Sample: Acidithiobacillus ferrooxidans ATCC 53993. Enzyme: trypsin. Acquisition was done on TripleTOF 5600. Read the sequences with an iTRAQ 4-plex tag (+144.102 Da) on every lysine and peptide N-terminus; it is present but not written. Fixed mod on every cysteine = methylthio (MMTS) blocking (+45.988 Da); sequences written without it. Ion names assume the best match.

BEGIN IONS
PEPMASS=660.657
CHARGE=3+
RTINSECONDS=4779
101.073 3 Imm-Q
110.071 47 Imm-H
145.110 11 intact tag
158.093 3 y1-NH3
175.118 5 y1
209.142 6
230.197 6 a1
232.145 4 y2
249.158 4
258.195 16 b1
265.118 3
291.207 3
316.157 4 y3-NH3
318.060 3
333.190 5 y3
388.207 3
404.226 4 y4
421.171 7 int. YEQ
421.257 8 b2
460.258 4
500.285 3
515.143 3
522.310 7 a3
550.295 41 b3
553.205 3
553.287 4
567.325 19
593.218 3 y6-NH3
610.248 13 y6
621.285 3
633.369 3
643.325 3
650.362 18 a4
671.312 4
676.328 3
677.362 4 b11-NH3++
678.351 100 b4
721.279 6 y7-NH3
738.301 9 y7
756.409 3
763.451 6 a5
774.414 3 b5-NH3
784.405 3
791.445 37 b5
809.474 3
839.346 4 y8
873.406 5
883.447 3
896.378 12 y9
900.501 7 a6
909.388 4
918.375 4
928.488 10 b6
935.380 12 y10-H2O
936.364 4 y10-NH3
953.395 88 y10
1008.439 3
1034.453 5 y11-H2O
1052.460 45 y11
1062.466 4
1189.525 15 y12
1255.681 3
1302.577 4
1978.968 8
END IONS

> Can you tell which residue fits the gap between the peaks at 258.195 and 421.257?
The peaks are 163.062 apart, matching tyrosine (Y) with residue mass 163.063.

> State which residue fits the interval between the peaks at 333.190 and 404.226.
The separation is 71.036, consistent with alanine (A) at residue mass 71.037.

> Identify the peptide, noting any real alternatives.
LYEQIHVGGTQGCATGR (99%)

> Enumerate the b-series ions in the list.
b1, b2, b3, b4, b5 and b6.

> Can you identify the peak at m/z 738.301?
The peak at m/z 738.301 is the ion y7, which here means the last 7 residues (QGCATGR), charge 1+.

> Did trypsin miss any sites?
No.